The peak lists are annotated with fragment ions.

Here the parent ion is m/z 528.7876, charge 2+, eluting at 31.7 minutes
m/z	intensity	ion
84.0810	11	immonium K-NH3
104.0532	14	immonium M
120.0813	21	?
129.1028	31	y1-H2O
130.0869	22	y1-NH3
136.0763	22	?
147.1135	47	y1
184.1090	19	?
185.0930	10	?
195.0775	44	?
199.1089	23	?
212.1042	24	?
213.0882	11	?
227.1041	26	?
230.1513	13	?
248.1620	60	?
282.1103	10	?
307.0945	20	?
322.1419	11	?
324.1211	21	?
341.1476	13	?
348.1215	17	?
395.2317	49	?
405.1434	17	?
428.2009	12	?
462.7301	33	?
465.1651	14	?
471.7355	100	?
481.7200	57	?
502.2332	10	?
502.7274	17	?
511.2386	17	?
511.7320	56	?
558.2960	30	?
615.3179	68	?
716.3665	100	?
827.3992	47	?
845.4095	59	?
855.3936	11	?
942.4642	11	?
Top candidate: MNMLLHGIK, 60%

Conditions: This sample is of Prevotella intermedia ATCC 25611 = DSM 20706 origin. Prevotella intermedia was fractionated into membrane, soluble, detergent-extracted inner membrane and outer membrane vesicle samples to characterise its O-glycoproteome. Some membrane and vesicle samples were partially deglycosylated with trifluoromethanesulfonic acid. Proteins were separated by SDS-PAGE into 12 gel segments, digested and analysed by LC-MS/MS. Sample conditions: strain: ATCC 25611. Digested with trypsin. The instrument used was Orbitrap Fusion Lumos.